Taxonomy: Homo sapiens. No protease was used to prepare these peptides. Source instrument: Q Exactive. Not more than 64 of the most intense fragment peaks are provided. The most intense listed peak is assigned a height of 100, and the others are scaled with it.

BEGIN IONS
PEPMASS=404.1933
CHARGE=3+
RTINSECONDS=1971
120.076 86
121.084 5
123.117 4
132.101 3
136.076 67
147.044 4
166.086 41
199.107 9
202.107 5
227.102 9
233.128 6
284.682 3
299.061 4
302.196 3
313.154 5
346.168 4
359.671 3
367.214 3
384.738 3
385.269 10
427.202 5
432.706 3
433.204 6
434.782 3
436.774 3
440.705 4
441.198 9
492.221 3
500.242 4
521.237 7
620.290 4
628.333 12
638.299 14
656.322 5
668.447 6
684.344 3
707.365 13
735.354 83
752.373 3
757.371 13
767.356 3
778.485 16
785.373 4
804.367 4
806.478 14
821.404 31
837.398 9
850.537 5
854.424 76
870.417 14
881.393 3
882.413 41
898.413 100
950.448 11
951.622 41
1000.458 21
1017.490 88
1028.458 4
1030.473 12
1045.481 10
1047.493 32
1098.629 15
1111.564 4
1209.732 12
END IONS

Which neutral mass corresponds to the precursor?
With 1.00728 as the proton mass, (m/z − 1.00728) × 3 = 1209.558 Da.

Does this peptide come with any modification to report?
No.

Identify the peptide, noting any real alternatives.
YPEHRTNFF, confident, 99%

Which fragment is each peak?
166.09 = y1+, 313.15 = y2+, 684.34 = y5+, 821.40 = y6+, 950.45 = y7+, 1047.49 = y8+, 898.41 = b7+, 1045.48 = b8+, 1030.47 = y8-NH3+, 881.39 = b7-NH3+, 440.71 = b7-H2O++, 441.20 = b7-NH3++, 1028.46 = b8-NH3+, 233.13 = a2+, 870.42 = a7+, 1017.49 = a8+, 735.35 = int(PEHRTN), 136.08 = Imm-Y

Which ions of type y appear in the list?
y1, y2, y5, y6, y7 and y8.

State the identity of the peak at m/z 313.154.
m/z 313.154 is labelled y2+, which refers to the last 2 residues (FF), charge 1+.

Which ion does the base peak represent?
The ion b7+ gives the peak at m/z 898.413; it corresponds to the first 7 residues (YPEHRTN), charge 1+.

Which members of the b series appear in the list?
b7 and b8.